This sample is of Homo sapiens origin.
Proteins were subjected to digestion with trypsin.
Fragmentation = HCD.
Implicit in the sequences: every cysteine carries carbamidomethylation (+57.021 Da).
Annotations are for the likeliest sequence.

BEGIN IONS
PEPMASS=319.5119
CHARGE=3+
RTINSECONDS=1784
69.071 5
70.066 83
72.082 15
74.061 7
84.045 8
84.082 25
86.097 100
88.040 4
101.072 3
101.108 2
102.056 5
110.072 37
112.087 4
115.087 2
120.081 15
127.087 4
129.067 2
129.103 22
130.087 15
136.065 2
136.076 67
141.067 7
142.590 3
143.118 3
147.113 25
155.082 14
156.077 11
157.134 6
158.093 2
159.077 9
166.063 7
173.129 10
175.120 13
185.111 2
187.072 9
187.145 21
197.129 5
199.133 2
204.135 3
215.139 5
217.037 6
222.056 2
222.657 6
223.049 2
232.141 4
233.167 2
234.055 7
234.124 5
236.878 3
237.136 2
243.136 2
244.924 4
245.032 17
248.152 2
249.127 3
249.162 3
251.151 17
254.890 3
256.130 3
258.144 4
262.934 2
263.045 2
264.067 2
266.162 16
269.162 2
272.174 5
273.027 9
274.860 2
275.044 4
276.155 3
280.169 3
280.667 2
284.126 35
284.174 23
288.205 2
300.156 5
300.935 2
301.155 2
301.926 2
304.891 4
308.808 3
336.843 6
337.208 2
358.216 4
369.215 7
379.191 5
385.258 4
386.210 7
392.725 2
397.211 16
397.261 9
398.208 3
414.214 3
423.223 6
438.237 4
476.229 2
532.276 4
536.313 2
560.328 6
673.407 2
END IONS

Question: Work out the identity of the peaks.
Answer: 86.10 (L/I immonium), 70.07 (P immonium), 136.08 (Y immonium), 110.07 (H immonium), 284.13 (b3), 84.08 (K-NH3 immonium), 147.11 (y1), 284.17 (y2), 129.10 (y1-H2O), 251.15 (IH internal), 266.16 (y2-H2O), 397.21 (b4), 130.09 (y1-NH3), 155.08 (b2), 397.26 (y3), 159.08 (GE-CO internal), 187.07 (GE internal), 84.05 (E-H2O immonium), 369.22 (a4), 74.06 (y1++), 560.33 (y4), 102.06 (E immonium), 300.16 (GEL internal), 215.14 (EL-CO internal), 379.19 (b4-H2O), 127.09 (a2), 256.13 (a3), 414.21 (YIH internal), 142.59 (y2++), 673.41 (y5), 392.73 (y6-H2O++), 243.14 (EL internal), 280.67 (y4++), 101.11 (K immonium), 337.21 (y5++), 199.13 (y3++)

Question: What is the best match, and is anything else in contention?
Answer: PGELYIHK
Confidence in the match: very high

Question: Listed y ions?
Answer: y1, y2, y3, y4 and y5.

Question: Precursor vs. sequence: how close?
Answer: Theory gives m/z 319.5115; the error is then +1.2 ppm.

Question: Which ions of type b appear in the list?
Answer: b2, b3 and b4.

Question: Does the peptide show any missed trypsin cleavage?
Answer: None.